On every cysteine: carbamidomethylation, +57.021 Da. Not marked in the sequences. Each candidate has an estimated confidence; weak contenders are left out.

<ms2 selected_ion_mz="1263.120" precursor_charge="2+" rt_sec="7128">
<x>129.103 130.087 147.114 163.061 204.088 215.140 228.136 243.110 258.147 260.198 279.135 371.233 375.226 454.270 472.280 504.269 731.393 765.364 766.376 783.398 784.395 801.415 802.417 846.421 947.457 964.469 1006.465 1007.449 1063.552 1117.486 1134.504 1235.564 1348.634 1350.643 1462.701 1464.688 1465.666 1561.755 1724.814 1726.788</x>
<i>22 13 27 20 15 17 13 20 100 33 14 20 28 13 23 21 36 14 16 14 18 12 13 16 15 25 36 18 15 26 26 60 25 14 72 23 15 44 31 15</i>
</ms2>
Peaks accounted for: 147.114 [y_1 +K], 260.198 [y_2 +L], 375.226 [y_3 +D], 504.269 [y_4 +E], 731.393 [y_6 +NL], 846.421 [y_7 +D], 1006.465 [y_8 +C], 1134.504 [y_9 +Q], 1235.564 [y_10 +T], 1348.634 [y_11 +L], 1462.701 [y_12 +N], 1561.755 [y_13 +V], 1724.814 [y_14 +Y], 258.147 [b_3 +SGL], 371.233 [b_4 +L], 472.280 [b_5 +T], 801.415 [b_8 +SNQ], 964.469 [b_9 +Y], 1063.552 [b_10 +V], 129.103 [y_1-18], 130.087 [y_1-17], 1117.486 [y_9-17], 454.270 [b_5-18], 783.398 [b_8-18], 784.395 [b_8-17], 947.457 [b_9-17], 215.140 [int LT], 228.136 [int NL], 243.110 [int NQ]
Assignment: SGLLTSNQYVNLTQCDNLEDLK - 0.99
Elemental formula: C106H173N29O40S
Theoretical neutral mass: 2524.2115 Da
Share of listed intensity explained: 82%
Cleavages seen: 16 of 21
Protein match: V-type proton ATPase subunit (VMA6, A0A1D8PKX3)
Position in protein: 22-43
Taxon: Candida albicans
Measured neutral mass: 2524.225 Da
Order taken from the database: S1-L3, S6-Q8, N17-L18

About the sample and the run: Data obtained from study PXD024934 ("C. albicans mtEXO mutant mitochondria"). The sample was sourced from Candida albicans. Recorded for this sample: material: isolated mitochondria; extract: FASP trypsin digest. The proteins underwent trypsin digestion. Spectra were recorded on LTQ Orbitrap Elite using HCD fragmentation.